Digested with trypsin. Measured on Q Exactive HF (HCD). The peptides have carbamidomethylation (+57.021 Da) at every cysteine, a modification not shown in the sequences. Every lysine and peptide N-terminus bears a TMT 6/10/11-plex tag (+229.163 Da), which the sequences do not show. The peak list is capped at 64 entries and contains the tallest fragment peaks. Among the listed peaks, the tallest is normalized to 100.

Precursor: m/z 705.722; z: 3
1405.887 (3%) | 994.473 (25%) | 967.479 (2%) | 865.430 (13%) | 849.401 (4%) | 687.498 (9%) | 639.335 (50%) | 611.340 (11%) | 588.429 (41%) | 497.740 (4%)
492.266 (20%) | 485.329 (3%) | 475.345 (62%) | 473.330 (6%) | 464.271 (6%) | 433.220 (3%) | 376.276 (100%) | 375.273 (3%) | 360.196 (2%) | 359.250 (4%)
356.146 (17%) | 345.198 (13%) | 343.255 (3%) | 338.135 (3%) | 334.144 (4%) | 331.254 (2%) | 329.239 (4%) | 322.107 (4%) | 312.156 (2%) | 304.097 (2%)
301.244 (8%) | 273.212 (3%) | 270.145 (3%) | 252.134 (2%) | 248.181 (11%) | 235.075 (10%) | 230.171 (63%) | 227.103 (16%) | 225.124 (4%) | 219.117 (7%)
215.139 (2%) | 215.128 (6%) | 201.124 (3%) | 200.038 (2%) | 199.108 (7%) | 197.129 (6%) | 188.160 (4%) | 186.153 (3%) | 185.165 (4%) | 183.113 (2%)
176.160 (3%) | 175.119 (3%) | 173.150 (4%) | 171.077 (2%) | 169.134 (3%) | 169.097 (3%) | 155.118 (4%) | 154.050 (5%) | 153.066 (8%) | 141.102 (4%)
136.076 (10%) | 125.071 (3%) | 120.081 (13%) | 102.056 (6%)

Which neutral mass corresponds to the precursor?
The calculation (m/z − 1.00728) × 3 returns 2114.144 Da.

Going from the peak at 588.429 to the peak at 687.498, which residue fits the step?
The observed gap, 99.069, agrees with the residue mass of valine (V), 99.068.

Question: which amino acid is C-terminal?
K, lysine.

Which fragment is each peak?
{"y1": 376.276, "y2": 475.345, "y3": 588.429, "y4": 687.498, "b1": 345.198, "b2": 492.266, "b3": 639.335, "b5": 865.430, "b6": 994.473, "y1-NH3": 359.250, "a2": 464.271, "a3": 611.340, "IS-H2O internal": 183.113, "PE-CO internal": 199.108, "IS internal": 201.124, "PE internal": 227.103, "SM(+15.99) internal": 235.075, "SSM(+15.99)-H2O internal": 304.097, "SSM(+15.99) internal": 322.107, "SM(+15.99)V internal": 334.144, "PEE-H2O internal": 338.135, "PEE internal": 356.146, "M(+15.99)VL internal": 360.196, "E immonium": 102.056, "F immonium": 120.081, "whole tag": 230.171}

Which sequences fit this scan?
DFFPEEISSM(+15.99)VLVK
Probability correct: 99%

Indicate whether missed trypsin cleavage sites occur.
No site was missed.

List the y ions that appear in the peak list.
y1, y2, y3 and y4.

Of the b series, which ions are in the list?
b1, b2, b3, b5 and b6.